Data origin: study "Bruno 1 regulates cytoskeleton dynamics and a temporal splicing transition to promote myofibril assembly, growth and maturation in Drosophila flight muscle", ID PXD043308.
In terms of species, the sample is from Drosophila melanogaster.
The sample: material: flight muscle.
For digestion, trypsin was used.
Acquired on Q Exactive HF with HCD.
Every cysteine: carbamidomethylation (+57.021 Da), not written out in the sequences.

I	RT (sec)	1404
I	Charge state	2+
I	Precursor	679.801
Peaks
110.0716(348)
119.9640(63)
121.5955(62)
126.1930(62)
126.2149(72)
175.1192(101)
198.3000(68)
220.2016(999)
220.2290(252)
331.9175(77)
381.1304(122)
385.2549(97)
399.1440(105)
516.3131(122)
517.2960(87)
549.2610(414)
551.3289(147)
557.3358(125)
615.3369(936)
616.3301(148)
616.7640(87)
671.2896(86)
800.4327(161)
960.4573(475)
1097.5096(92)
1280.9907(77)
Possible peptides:
- CTHCNEATPIR (prob. 0.99)
Mods: only the fixed ones
Elemental formula: C53H87N19O19S2
Intensity explained: 39%
Residues the ladder does not order: C1-T2, N5-E6, A7-T8, P9-I10
Assigned peaks: 110.0716 -> Imm-H, 175.1192 -> y1, 381.1304 -> b3-H2O, 385.2549 -> y3, 399.1440 -> b3, 549.2610 -> y9 2+, 557.3358 -> y5, 671.2896 -> precursor-NH3 2+, 800.4327 -> y7, 960.4573 -> y8, 1097.5096 -> y9